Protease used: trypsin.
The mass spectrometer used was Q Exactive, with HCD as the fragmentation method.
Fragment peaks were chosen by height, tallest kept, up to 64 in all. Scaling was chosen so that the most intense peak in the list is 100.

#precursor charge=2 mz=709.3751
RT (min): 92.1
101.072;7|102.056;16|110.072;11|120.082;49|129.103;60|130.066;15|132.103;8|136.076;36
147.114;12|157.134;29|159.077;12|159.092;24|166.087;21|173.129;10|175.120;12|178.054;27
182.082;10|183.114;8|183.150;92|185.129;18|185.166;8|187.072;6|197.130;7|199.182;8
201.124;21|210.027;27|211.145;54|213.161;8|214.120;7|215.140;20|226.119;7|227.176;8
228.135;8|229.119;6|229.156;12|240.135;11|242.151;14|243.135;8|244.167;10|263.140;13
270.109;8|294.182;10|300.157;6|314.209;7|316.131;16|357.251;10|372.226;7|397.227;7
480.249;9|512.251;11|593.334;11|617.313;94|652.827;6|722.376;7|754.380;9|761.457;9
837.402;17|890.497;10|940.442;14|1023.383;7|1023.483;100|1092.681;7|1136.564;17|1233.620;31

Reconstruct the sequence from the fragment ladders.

The precursor ion (m/z 709.3751, charge 2+) has a neutral mass of 1416.736 Da.

Take water plus a proton (19.018) as the start and read the y series from the C-terminus:
y1 166.087: +147.069 = F
y2 294.182: +128.095 = K
y ion 480.249: +186.067 = a gap, perhaps W, or A + D, or E + G
y ion 593.334: +113.085 = L/I
y ion 722.376: +129.042 = E
y ion 837.402: +115.026 = D
y ion 1023.483: +186.081 = W
y ion 1136.564: +113.081 = L/I
y ion 1233.620: +97.056 = P
From the last y ion up to MH+: 184.12 = a gap, perhaps A + L/I

That gives [184.12]PLWDEL[186.067]KF; these steps do not settle the rest. L is written for L/I.

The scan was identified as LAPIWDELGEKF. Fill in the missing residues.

LA accounts for the 184.12 gap (calc. 184.121).
GE accounts for the 186.067 gap (calc. 186.064).
The peptide's calculated mass is 1416.729 Da.

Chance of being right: 99%
Ion assignments:
immonium E 102.056
immonium F 120.082
a2 157.134
immonium W 159.092
y1 166.087
b2 185.129
y2 294.182
internal-ELG 300.157
internal-PIW 397.227
y4 480.249
internal-PIWD 512.251
y5 593.334
y10^2 617.313
y11^2 652.827
y6 722.376
internal-PIWDEL 754.380
y7 837.402
y8 1023.483
y9 1136.564
y10 1233.620